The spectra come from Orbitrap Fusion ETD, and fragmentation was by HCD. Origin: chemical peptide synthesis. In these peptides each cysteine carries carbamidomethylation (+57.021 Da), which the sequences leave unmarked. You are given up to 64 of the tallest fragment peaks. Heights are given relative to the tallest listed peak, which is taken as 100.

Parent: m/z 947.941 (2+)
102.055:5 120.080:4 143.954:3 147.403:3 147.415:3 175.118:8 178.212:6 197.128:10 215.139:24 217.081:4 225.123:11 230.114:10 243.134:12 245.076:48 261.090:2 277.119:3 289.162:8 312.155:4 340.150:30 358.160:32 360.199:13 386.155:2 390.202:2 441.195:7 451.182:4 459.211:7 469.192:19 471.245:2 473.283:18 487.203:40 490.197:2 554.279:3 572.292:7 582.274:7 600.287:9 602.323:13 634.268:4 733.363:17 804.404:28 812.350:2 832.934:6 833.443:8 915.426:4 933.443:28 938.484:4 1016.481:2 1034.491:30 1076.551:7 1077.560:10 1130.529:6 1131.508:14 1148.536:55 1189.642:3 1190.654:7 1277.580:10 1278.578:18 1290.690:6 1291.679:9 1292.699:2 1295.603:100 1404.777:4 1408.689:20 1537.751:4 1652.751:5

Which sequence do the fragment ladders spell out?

Neutral precursor mass: 1893.867 Da, from m/z 947.941 at charge 2+.

y ions read from the C-terminal end; the starting point is water plus a proton (19.018):
y1 175.118: +156.100 = R
y2 289.162: +114.044 = N
y3 360.199: +71.037 = A
y4 473.283: +113.084 = L/I
y5 602.323: +129.040 = E
y6 733.363: +131.040 = M
y7 804.404: +71.041 = A
y8 933.443: +129.039 = E
y9 1034.491: +101.048 = T
y10 1148.536: +114.045 = N
y11 1295.603: +147.067 = F
y12 1408.689: +113.086 = L/I
y14 1652.751: +244.062 = a gap (could be D + E, in either order)
MH+ exceeds the last y ion by 242.12, corresponding to a gap (could be E + L/I, or K + N, in either order)

Stepping through the b ions from the N-terminus, beginning from a proton (1.007):
b2 243.134: +242.127 = a gap (could be E + L/I, or K + N, in either order)
b3 358.160: +115.026 = D
b4 487.203: +129.043 = E
b5 600.287: +113.084 = L/I

Combined: (242.127 Da)DELFNTEAMELANR. These steps give only the mass of each gap. Mass does not tell L from I, so L stands for either.

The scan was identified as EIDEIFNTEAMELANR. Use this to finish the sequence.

- EI: calculated 242.127, observed 242.127
Whole peptide: calculated 1893.878 Da, measured 1893.867.

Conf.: strong, 90%
Peak annotations:
1295.603	y11
1148.536	y10
245.076	int(DE)
487.203	b4
358.160	b3
1034.491	y9
340.150	b3-H2O
804.404	y7
933.443	y8
215.139	a2
1408.689	y12
469.192	b4-H2O
1278.578	y11-NH3
473.283	y4
733.363	y6
1131.508	y10-NH3
360.199	y3
602.323	y5
243.134	b2
225.123	b2-H2O
600.287	b5
289.162	y2
175.118	y1
572.292	a5
582.274	b5-H2O
459.211	a4
1130.529	y10-H2O
1652.751	y14
102.055	a1
217.081	int(DE-CO)
915.426	y8-H2O
120.080	immonium F
1016.481	y9-H2O
261.090	int(ME)
390.202	int(EIF)
471.245	int(IDEI)